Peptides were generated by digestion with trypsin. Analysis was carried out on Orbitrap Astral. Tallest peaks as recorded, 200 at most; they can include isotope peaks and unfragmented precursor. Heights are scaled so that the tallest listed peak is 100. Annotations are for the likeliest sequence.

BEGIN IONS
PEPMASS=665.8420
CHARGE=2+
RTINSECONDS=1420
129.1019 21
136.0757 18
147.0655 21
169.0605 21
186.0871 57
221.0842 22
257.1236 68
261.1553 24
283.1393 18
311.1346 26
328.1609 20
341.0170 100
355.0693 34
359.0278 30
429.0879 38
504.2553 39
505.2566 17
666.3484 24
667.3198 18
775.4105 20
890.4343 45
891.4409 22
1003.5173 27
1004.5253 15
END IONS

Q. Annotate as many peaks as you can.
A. y2 (261.1553), y4 (504.2553), y7 (775.4105), y8 (890.4343), y9 (1003.5173), b2 (186.0871), b3 (257.1236), b4 (328.1609), y1-H2O (129.1019), b2-NH3 (169.0605), b4-NH3 (311.1346), y4 M+1 (505.2566), y8 M+1 (891.4409), y9 M+1 (1004.5253)

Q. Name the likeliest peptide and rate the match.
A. ANAALDSAIGWNK (99%)

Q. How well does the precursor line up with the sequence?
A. Calculated m/z 665.8411 implies an error of +1.3 ppm.

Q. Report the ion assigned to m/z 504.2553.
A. At m/z 504.2553 the ion is y4, which denotes the last 4 residues (GWNK), charge 1+.